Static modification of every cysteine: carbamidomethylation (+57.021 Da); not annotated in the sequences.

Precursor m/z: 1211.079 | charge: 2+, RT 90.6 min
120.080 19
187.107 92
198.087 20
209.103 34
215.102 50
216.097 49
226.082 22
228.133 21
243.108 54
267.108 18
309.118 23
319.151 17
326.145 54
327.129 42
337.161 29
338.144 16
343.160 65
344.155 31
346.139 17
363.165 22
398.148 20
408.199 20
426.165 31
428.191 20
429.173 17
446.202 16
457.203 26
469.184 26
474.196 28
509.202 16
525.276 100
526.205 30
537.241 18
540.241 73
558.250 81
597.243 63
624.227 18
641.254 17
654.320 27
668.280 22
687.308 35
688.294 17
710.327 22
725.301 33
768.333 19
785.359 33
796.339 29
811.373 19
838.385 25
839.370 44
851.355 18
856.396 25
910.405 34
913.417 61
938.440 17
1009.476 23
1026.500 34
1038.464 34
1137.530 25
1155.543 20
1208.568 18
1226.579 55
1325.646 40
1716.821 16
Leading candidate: DVQNTFYDIVAELGAMEHAQAV (confidence 99%)
PTMs: none | Molecular formula: C106H161N27O36S | Share of listed intensity explained: 72% | Species: Homo sapiens | Precursor neutral mass: 2420.143 Da | Stretches of unproven order: D1-V2, Y7-I9, H18-V22
Identified fragments: imm F = 120.080, a2 = 187.107, NT-H2O internal = 198.087, HA internal = 209.103, b2 = 215.102, NT internal = 216.097, VQ internal = 228.133, QN internal = 243.108, EH internal = 267.108, QNT-H2O internal = 326.145, HAQ internal = 337.161, EHA internal = 338.144, b3 = 343.160, QNT internal = 344.155, NTF internal = 363.165, MEH internal = 398.148, HAQA internal = 408.199, FYD internal = 426.165, b4 = 457.203, AMEH internal = 469.184, y5 = 525.276, b5-H2O = 540.241, b5 = 558.250, y6 = 654.320, b6-H2O = 687.308, b6-NH3 = 688.294, y7-NH3 = 768.333, y7 = 785.359, y8-H2O = 838.385, y8-NH3 = 839.370, b7-NH3 = 851.355, y8 = 856.396, y9 = 913.417, y10-NH3 = 1009.476, y10 = 1026.500, y11-H2O = 1137.530, y11 = 1155.543, y12-H2O = 1208.568, y12 = 1226.579, y13 = 1325.646, y16 = 1716.821

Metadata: Material from Homo sapiens was analysed. Sample conditions: clinical group: histologically normal; time: fetal; material: liver; extract: basic reversed-phase peptide fractionation; method: basic reversed-phase fractionation, LTQ Orbitrap Elite; fraction: 25. How were the ions fragmented? By HCD.